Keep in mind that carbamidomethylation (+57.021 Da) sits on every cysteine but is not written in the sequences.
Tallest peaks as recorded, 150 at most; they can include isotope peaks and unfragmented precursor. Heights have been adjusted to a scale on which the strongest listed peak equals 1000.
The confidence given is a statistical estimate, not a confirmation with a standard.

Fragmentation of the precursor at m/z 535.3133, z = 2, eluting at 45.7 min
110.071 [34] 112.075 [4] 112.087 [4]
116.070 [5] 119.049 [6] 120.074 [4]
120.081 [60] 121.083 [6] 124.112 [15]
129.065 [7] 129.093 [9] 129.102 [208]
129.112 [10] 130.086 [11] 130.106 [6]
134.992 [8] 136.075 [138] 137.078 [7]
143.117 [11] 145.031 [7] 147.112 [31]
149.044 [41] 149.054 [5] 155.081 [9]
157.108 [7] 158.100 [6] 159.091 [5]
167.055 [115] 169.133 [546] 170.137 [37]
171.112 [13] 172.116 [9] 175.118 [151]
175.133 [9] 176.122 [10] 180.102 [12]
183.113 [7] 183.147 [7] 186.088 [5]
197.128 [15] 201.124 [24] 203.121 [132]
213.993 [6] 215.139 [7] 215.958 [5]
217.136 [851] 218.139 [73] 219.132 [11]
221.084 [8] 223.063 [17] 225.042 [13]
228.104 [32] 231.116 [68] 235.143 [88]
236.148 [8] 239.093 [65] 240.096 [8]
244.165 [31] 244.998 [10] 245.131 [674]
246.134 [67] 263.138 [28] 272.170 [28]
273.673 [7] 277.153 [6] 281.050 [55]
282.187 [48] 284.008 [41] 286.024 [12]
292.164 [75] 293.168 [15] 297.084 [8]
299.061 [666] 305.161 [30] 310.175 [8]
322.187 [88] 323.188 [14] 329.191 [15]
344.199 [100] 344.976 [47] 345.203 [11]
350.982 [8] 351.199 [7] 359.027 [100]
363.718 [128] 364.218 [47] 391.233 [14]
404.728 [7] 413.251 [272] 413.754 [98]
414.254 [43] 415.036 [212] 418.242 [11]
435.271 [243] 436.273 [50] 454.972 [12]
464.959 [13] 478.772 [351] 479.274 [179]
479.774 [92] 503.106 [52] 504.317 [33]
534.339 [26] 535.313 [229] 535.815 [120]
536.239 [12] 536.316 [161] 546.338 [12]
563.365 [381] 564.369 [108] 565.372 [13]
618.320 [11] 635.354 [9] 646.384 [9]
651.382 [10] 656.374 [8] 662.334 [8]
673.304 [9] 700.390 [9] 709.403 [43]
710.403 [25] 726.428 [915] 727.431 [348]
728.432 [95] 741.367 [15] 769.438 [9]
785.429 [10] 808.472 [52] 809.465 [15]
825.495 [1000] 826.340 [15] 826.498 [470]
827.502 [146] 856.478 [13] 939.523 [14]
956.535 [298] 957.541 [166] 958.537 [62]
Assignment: IMVYKIFR
ID confidence: 99%
Modifications: none
Share of listed intensity explained: 75%
Taxon: Homo sapiens
Observed mass: 1068.612 Da
Residues whose order the peaks leave open: none
Explained peaks:
y1: 175.118
y2: 322.187
y3: 435.271
y4: 563.365
y4 2+: 282.187
y5: 726.428
y5 2+: 363.718
y6: 825.495
y6 2+: 413.251
y7: 956.535
y7 2+: 478.772
b2: 245.131
b3: 344.199
b5: 635.354
y1-H2O: 157.108
y2-NH3: 305.161
y3-NH3: 418.242
y4-NH3: 546.338
y4-NH3 2+: 273.673
y5-NH3: 709.403
y6-NH3: 808.472
a2: 217.136
parent 2+: 535.313
internal-MV-CO: 203.121
internal-MV: 231.116
internal-VY-CO: 235.143
internal-VY: 263.138
internal-YK: 292.164
internal-VYK: 391.233
internal-VYKI: 504.317
imm(R-NH3): 112.087
imm(F): 120.081
imm(R): 129.112
imm(Y): 136.075
imm(F) isotope: 121.083
imm(Y) isotope: 137.078
y1 isotope: 176.122
a2 isotope: 218.139
internal-VY-CO isotope: 236.148
b2 isotope: 246.134
internal-YK isotope: 293.168
y2 isotope: 323.188
b3 isotope: 345.203
y5 2+ isotope: 364.218
y6 2+ isotope: 413.754
y6 2+ 2nd isotope: 414.254
y3 isotope: 436.273
y7 2+ isotope: 479.274
y7 2+ 2nd isotope: 479.774
parent 2+ isotope: 535.815
parent 2+ 2nd isotope: 536.316
y4 isotope: 564.369
y4 2nd isotope: 565.372
y5-NH3 isotope: 710.403
y5 isotope: 727.431
y5 2nd isotope: 728.432
y6 isotope: 826.498
y6 2nd isotope: 827.502
y7 isotope: 957.541
y7 2nd isotope: 958.537

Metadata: Species: Homo sapiens. Digested with trypsin. How were the ions fragmented? By HCD.